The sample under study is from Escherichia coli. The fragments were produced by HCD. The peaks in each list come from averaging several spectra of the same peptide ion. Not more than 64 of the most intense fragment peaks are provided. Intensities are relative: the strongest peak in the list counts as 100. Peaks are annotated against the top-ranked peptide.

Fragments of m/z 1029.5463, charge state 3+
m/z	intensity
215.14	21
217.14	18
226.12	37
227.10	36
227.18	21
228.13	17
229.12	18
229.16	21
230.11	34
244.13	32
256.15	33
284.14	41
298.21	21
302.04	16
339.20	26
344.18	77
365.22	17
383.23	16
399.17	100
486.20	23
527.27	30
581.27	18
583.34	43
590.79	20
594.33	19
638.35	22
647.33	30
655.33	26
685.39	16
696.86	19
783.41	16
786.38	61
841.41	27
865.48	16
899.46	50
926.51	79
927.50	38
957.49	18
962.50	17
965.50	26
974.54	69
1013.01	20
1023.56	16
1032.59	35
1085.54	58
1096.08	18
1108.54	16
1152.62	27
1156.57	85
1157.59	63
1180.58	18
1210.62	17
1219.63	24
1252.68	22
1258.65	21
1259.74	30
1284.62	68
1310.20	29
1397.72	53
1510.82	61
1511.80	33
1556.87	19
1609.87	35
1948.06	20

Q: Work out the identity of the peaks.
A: 527.27 = y4, 655.33 = y5, 786.38 = y6, 899.46 = y7, 1085.54 = y8, 1156.57 = y9, 1284.62 = y10, 1397.72 = y11, 1510.82 = y12, 1609.87 = y13, 1948.06 = y16, 974.54 = y16²⁺, 1096.08 = y18²⁺, 1152.62 = y19²⁺, 1252.68 = y21²⁺, 1310.20 = y22²⁺, 783.41 = b7, 1023.56 = p-H2O³⁺, 339.20 = internal-PQL, 399.17 = internal-PWD, 486.20 = internal-PWDS, 1157.59 = y9 iso1, 1511.80 = y12 iso1

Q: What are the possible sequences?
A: ALPWDSLLENPQLVLLQAWLMQSQHR
Confidence in the match: 99%
Not ruled out: nothing close

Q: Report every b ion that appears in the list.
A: b7.